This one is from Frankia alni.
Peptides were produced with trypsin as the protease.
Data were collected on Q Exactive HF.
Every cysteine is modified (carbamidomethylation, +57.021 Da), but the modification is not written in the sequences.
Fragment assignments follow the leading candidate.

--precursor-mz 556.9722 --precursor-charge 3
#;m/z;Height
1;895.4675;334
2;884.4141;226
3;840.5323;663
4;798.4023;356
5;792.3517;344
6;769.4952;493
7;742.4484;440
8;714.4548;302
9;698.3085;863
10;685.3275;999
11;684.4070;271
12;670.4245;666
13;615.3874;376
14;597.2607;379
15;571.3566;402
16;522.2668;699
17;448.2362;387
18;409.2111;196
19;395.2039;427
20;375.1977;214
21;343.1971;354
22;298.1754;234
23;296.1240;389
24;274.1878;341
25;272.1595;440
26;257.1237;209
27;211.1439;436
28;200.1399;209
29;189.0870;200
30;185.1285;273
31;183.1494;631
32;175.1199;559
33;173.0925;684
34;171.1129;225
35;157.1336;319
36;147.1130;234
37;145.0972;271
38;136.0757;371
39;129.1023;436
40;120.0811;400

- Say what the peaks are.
  175.1199 [y1+ +R], 395.2039 [y3+ +GY], 597.2607 [y5+ +SD], 698.3085 [y6+ +T], 884.4141 [y8+ +SV], 615.3874 [b5+], 714.4548 [b6+ +V], 136.0757 [Y immonium]

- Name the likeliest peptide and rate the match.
  KLYPIVASVTSDGYR 99%